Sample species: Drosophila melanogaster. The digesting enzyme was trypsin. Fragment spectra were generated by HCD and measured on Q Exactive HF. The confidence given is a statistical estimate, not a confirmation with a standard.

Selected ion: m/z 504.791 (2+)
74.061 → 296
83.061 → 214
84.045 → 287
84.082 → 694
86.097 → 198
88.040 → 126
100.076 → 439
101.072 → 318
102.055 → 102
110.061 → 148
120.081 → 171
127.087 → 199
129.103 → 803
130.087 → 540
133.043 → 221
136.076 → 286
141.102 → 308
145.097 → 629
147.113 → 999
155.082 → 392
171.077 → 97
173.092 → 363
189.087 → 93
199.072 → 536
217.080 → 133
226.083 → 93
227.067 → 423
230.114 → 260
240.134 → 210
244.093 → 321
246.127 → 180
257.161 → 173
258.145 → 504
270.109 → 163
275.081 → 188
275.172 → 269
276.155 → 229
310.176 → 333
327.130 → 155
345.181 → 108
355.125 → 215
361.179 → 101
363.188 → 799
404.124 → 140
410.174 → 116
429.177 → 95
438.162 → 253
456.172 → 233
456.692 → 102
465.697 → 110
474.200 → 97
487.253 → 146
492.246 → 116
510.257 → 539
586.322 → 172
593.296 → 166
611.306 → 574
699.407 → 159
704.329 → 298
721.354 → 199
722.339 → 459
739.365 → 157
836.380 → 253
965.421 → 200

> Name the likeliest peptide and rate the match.
KEAEKLYK
Chance of being right: 95%

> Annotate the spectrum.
[(147.11, "y(1)"), (129.10, "y(1)-H2O"), (84.08, "imm. K-NH3"), (130.09, "y(1)-NH3"), (258.15, "b(2)"), (310.18, "y(2)"), (84.05, "imm. E-H2O"), (136.08, "imm. Y"), (240.13, "b(2)-H2O"), (86.10, "imm. L/I"), (586.32, "b(5)"), (699.41, "b(6)"), (102.06, "imm. E")]